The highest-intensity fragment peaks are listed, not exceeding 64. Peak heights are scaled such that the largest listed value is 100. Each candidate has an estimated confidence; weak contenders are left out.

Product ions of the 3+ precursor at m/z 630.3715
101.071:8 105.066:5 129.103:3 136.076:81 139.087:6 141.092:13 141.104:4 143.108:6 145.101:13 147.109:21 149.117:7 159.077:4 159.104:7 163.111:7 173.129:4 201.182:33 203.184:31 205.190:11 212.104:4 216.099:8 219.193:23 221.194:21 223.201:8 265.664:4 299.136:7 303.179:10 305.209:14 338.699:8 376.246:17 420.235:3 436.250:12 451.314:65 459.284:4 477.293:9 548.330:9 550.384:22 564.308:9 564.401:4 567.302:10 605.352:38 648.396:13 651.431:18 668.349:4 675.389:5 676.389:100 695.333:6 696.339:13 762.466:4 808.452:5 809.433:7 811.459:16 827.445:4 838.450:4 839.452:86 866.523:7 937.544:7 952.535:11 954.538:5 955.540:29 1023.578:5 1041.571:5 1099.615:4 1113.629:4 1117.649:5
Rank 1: (itraq8)-ATAGAYIASQTVK(itraq8)
Certainty: firm, 99%
Mass error: +2.5 ppm | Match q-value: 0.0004 | Source protein: Proteasome subunit beta (PSMB5, A0A452E813) | Measured neutral mass: 1888.093 Da | Order taken from the database: S9-Q10
Fragment ions:
451.314,y1
550.384,y2
651.431,y3
866.523,y5
376.246,b1
477.293,b2
548.330,b3
605.352,b4
676.389,b5
839.452,b6
952.535,b7
1023.578,b8
762.466,y4-NH3
459.284,b2-H2O
648.396,a5
811.459,a6
159.077,internal-AS
101.071,immonium Q
136.076,immonium Y
305.209,whole tag

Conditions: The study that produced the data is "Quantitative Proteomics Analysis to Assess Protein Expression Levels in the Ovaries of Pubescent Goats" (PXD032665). This one is from Capra hircus. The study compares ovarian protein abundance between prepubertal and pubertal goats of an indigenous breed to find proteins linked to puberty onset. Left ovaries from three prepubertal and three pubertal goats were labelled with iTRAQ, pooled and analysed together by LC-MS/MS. The sample: strain: Anhui white goat; material: ovary; itraq mix: prepubertal and pubertal ovaries. Protein digestion was performed with trypsin. Instrument used: Q Exactive HF.